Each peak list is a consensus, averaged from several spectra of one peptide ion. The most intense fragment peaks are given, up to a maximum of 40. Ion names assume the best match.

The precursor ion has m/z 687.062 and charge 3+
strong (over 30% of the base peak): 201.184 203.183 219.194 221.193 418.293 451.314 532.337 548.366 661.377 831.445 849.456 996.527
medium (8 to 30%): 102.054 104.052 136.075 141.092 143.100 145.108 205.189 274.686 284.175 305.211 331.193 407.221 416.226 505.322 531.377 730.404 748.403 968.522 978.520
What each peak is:
451.314,y(1)
548.366,y(2)
274.686,y(2)(2+)
418.293,b(1)
532.337,b(2)
661.377,b(3)
748.403,b(4)
849.456,b(5)
996.527,b(6)
730.404,b(4)-H2O
831.445,b(5)-H2O
978.520,b(6)-H2O
968.522,a(6)
102.054,imm E
104.052,imm M
305.211,tag ion
Proposed peptide: [+304.2054]-LNESTFIASLMPK[+304.2054] (confidence 99%)
PTMs: an iTRAQ 8-plex tag on the N-terminus and an iTRAQ 8-plex tag on K13; Elemental formula: C79[13C]14H155N21[15N]2O26S; Theoretical neutral mass: 2058.1645 Da; Matched intensity: 60%; Bonds covered: 8 of 12; From protein: Tripeptidyl-peptidase 2 (TPP2, F4JVN6); Position in protein: 107-119; Protein's organism: Arabidopsis thaliana

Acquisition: Taxon: Arabidopsis thaliana. Fragmentation mode: HCD.